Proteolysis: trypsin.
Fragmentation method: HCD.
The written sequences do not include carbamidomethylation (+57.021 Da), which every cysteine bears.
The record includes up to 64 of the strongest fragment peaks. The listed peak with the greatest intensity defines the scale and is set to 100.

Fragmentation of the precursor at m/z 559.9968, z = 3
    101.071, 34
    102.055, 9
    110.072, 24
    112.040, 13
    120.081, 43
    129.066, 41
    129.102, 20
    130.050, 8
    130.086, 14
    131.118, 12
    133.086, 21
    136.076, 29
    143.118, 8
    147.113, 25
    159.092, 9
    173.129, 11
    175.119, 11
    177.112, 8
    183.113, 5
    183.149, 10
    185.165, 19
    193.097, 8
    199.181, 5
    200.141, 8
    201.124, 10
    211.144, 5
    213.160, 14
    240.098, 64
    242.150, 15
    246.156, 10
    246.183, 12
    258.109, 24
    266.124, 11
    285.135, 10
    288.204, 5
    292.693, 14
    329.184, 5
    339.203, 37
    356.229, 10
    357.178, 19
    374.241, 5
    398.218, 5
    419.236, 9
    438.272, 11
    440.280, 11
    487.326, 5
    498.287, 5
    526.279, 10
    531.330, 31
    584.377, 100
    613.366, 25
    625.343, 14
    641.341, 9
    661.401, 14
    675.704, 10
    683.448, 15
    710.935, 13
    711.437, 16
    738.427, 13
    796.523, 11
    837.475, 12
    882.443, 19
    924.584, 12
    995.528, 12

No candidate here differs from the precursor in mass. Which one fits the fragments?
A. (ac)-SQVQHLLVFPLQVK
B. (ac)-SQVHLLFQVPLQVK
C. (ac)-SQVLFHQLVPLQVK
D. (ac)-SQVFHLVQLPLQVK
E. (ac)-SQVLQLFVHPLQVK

It's C: (ac)-SQVLFHQLVPLQVK.

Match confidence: 0.99
Ions assigned:
101.07 → immonium Q
102.06 → a1
110.07 → immonium H
120.08 → immonium F
129.10 → y1-18
130.05 → b1
130.09 → y1-17
147.11 → y1
183.15 → internal PL-28
185.17 → internal VL-28
211.14 → internal PL
213.16 → internal VL
240.10 → b2-18
242.15 → internal QL
246.18 → y2
258.11 → b2
266.12 → internal HQ
285.14 → internal FH
292.69 → y5^2+
329.18 → a3
339.20 → internal PLQ
356.23 → y3-18
357.18 → b3
374.24 → y3
398.22 → internal LFH
438.27 → internal QLVP
487.33 → y4
526.28 → internal LFHQ
531.33 → y9^2+
584.38 → y5
661.40 → y11^2+
683.45 → y6
710.94 → y12^2+
711.44 → y12^2+ isotope
796.52 → y7
882.44 → b7
924.58 → y8
995.53 → b8